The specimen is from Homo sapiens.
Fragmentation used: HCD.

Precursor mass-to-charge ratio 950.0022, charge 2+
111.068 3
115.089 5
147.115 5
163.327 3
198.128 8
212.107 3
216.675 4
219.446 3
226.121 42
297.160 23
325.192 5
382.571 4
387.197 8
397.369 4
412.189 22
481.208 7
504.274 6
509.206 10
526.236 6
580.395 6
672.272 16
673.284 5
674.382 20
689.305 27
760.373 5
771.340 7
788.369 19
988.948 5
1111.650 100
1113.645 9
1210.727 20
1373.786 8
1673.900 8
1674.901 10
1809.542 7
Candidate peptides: {"PQADNYVPNLLGLVEEK": 0.99}
PTMs: none | Elemental formula: C85H135N21O28 | Calculated monoisotopic mass: 1897.9785 Da | Error: +5.9 ppm | Explained intensity: 85% | Cleavages seen: 9 of 16
Marked peaks:
* 147.12 = y1+
* 504.27 = y4+
* 674.38 = y6+
* 1111.65 = y10+
* 1210.73 = y11+
* 1373.79 = y12+
* 1673.90 = y15+
* 226.12 = b2+
* 297.16 = b3+
* 412.19 = b4+
* 526.24 = b5+
* 689.31 = b6+
* 788.37 = b7+
* 387.20 = y3-H2O+
* 509.21 = b5-NH3+
* 672.27 = b6-NH3+
* 771.34 = b7-NH3+
* 198.13 = a2+
* 760.37 = a7+
* 212.11 = internal PN
* 325.19 = internal PNL
* 1674.90 = y15+ isotope